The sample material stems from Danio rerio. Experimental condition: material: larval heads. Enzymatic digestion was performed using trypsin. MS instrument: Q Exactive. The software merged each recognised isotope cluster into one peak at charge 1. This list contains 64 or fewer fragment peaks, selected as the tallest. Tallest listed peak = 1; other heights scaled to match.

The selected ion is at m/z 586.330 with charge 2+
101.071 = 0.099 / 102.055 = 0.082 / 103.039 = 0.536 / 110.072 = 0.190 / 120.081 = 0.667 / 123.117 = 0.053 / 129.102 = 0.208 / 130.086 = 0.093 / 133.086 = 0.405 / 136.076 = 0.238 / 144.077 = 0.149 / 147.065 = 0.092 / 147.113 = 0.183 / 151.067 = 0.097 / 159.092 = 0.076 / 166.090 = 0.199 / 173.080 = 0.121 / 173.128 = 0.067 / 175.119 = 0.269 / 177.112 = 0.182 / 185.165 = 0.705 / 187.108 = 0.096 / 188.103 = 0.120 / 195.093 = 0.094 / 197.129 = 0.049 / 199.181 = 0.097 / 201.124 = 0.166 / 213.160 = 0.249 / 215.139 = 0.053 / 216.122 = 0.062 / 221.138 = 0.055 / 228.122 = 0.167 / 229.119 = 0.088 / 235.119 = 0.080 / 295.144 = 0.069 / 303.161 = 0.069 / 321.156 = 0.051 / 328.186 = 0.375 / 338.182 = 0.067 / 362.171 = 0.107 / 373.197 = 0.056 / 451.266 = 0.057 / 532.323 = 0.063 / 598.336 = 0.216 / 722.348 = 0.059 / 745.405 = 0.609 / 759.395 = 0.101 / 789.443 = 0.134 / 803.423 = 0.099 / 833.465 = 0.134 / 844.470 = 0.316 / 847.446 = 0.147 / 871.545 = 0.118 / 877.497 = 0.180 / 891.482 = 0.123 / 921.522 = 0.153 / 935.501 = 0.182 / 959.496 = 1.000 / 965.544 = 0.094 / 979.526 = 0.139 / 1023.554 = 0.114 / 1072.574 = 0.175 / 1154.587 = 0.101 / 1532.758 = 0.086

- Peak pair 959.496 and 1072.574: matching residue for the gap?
  Delta = 113.078; match: leucine or isoleucine (L/I) (residue mass 113.084).

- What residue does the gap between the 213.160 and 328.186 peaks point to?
  Spacing 115.026 -> aspartate (D), residue mass 115.027.

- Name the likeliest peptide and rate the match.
  * VLDVFFIYR, very strong, 99%

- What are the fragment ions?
  120.081 -> immonium F; 136.076 -> immonium Y; 175.119 -> y1; 185.165 -> a2; 201.124 -> int LD-CO; 213.160 -> b2; 229.119 -> int LD; 295.144 -> int FF; 321.156 -> y2-NH3; 328.186 -> b3; 338.182 -> y2; 362.171 -> int DVF; 451.266 -> y3; 598.336 -> y4; 745.405 -> y5; 844.470 -> y6; 959.496 -> y7; 979.526 -> b8-H2O; 1072.574 -> y8

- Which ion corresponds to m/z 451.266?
  The ion y3 accounts for m/z 451.266: the last 3 residues (IYR), charge 1+.